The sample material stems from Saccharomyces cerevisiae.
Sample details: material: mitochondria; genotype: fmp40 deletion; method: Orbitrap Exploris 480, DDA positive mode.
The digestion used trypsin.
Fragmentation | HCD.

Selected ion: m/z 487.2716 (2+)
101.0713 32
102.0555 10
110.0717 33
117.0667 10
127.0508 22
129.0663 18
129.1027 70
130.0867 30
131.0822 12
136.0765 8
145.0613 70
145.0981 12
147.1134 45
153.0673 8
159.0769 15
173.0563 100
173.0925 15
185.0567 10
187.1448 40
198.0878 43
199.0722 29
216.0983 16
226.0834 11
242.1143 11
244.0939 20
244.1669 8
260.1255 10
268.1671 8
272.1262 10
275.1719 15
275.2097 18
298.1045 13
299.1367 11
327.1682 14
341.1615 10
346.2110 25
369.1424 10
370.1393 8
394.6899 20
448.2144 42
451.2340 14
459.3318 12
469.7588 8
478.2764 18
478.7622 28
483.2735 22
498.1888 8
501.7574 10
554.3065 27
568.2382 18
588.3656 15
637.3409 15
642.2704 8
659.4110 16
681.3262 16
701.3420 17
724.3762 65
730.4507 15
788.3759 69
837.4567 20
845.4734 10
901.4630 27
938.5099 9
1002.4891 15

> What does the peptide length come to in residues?
9 residues long.

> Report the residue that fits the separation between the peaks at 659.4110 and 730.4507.
Gap 71.0397: alanine (A), residue mass 71.0371.

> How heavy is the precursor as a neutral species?
The m/z less the proton mass (1.00728), all multiplied by 2, is 972.529 Da.

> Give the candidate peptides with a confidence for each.
QDAAEAIKK
Conf.: 0.99

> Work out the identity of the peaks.
101.07 -> a1 | 102.06 -> Imm-E | 129.10 -> y1-H2O | 130.09 -> y1-NH3 | 147.11 -> y1 | 216.10 -> a2 | 226.08 -> b2-H2O | 244.09 -> b2 | 272.13 -> internal AAE | 275.21 -> y2 | 298.10 -> b3-NH3 | 369.14 -> b4-NH3 | 459.33 -> y4 | 478.76 -> precursor-NH3^2 | 498.19 -> b5-NH3 | 568.24 -> b6-H2O | 659.41 -> y6 | 681.33 -> b7-H2O | 730.45 -> y7 | 845.47 -> y8

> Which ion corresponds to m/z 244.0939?
The identity of the m/z 244.0939 peak is b2: the first 2 residues (QD), charge 1+.

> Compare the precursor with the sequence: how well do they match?
Referenced to the computed m/z of 487.2693, the error is +4.8 ppm.

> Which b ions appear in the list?
b2.